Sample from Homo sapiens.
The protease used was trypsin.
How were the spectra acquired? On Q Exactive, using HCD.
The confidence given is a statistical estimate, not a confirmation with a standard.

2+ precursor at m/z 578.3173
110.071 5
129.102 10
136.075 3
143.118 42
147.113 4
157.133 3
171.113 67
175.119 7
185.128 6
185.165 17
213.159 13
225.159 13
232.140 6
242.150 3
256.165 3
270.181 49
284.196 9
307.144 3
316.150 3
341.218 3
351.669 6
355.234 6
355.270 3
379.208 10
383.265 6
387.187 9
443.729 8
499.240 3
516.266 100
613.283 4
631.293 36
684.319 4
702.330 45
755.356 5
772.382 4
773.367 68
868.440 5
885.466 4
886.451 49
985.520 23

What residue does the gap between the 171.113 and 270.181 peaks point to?
The peaks are 99.068 apart, matching valine (V) with residue mass 99.068.

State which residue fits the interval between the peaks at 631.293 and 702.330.
The peaks are 71.037 apart, matching alanine (A) with residue mass 71.037.

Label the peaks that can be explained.
175.119: y1 +R
232.140: y2 +G
379.208: y3 +F
516.266: y4 +H
631.293: y5 +N(deam)
316.150: y5++
702.330: y6 +A
351.669: y6++
773.367: y7 +A
387.187: y7++
886.451: y8 +L
443.729: y8++
985.520: y9 +V
171.113: b2 +AV
270.181: b3 +V
383.265: b4 +L
499.240: y4-NH3
143.118: a2
355.270: a4
157.133: internal LA-CO
185.128: internal LA
185.165: internal VL-CO
213.159: internal VL
256.165: internal LAA
284.196: internal VLA
355.234: internal VLAA
110.071: Imm-H

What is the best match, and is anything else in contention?
AVVLAAN(deam)HFGR
P(correct): 99%
Close rivals: none

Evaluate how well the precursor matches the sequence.
Error in ppm: +0.4 (calculated m/z 578.3171).